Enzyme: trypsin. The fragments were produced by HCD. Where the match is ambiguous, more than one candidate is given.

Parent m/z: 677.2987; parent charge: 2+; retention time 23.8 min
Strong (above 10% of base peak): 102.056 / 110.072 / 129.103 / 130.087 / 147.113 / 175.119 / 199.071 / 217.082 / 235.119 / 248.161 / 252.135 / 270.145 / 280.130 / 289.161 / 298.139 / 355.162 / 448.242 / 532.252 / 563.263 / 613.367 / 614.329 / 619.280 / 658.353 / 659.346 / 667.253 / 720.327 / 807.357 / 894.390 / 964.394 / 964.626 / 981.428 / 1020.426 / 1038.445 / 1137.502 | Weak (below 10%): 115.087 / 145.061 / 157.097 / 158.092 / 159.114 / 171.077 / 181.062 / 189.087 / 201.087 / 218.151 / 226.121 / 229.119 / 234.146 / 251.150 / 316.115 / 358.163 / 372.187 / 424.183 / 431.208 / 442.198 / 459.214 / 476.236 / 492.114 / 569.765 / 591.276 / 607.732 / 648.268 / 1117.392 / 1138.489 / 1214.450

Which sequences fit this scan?
1) ESVGSSSTSNEGGR	near certain

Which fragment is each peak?
a1 102.056, int. VG-CO 129.103, int. GS 145.061, int. VG 157.097, y1-NH3 158.092, y1 175.119, a2 189.087, b2-H2O 199.071, b2 217.082, y3 289.161, b3-H2O 298.139, b4-H2O 355.162, b5-H2O 442.198, y5 532.252, y6 619.280, y7 720.327, y8 807.357, y9 894.390, y10-NH3 964.394, y10 981.428, y11-H2O 1020.426, y11 1038.445, y12 1137.502

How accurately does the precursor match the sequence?
The deviation from the calculated m/z of 677.2975 is +1.8 ppm.

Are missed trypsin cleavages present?
None were missed.

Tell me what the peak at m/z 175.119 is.
What appears at m/z 175.119 is y1, namely the last residue (R), charge 1+.